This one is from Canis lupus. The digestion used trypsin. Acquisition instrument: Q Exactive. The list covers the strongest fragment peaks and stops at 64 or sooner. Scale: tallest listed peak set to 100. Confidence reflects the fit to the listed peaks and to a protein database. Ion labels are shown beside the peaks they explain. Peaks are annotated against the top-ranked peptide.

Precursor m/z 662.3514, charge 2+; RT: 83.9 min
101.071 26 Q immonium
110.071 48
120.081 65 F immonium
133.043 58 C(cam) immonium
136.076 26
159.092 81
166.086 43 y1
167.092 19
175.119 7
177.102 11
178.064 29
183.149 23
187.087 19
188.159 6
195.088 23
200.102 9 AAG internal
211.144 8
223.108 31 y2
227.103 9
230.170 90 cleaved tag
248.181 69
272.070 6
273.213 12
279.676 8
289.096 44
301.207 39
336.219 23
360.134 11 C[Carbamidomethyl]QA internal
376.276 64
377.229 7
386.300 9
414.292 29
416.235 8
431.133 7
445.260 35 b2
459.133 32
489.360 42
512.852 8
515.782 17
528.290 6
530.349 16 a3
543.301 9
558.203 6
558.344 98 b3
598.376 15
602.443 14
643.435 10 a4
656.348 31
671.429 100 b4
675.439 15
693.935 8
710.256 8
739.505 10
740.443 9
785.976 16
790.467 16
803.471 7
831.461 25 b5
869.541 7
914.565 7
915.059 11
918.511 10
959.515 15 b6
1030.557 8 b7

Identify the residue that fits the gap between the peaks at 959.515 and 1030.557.
Difference 71.042, in line with alanine (A) (residue mass 71.037).

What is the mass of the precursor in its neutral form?
It comes to 1322.688 Da, via (m/z − 1.00728) × 2.

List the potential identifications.
- [TMT6plex]-SQLIC[Carbamidomethyl]QAAGF, probability 99%

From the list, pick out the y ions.
y1 and y2.

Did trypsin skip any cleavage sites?
No.

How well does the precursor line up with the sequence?
Theory gives m/z 662.3501; the error is then +2.0 ppm.